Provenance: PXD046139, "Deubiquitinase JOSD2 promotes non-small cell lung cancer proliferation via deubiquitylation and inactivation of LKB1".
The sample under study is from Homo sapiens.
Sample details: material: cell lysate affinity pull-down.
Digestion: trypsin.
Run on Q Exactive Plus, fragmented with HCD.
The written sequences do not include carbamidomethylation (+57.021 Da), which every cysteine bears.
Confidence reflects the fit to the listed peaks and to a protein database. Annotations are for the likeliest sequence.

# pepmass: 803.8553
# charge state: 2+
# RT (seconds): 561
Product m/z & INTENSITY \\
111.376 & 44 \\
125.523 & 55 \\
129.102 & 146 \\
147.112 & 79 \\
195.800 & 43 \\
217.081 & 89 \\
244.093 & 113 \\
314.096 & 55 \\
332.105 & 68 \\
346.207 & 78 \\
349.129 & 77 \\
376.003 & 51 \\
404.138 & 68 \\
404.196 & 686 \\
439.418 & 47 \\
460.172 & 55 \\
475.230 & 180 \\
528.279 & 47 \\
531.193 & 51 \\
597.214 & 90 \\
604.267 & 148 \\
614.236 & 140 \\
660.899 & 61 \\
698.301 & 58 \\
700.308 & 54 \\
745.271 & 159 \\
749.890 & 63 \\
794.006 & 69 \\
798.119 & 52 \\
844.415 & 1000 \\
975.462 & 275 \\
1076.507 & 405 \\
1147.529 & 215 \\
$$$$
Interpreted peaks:
m/z 129.102: y1-H2O
m/z 147.112: y1
m/z 217.081: b2
m/z 244.093: int(DQ)
m/z 314.096: b3-H2O
m/z 332.105: b3
m/z 346.207: y3
m/z 460.172: b4
m/z 614.236: b6-H2O
m/z 745.271: b7-H2O
m/z 844.415: y8
m/z 975.462: y9
m/z 1076.507: y10
m/z 1147.529: y11
Peptide: N[Deamidated]TDQATMPDNTAAQK (confidence 99%)
Modifications: deamidation on N1 | Chemical formula: C63H103N19O28S | Mass error: +1.2 ppm | Backbone bonds with an ion: 8 of 14 | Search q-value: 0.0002 | From protein: Myosin-14 (MYH14, Q7Z406) | Organism: Homo sapiens | Residues the ladder does not order: N1-T2, P8-A12, A13-Q14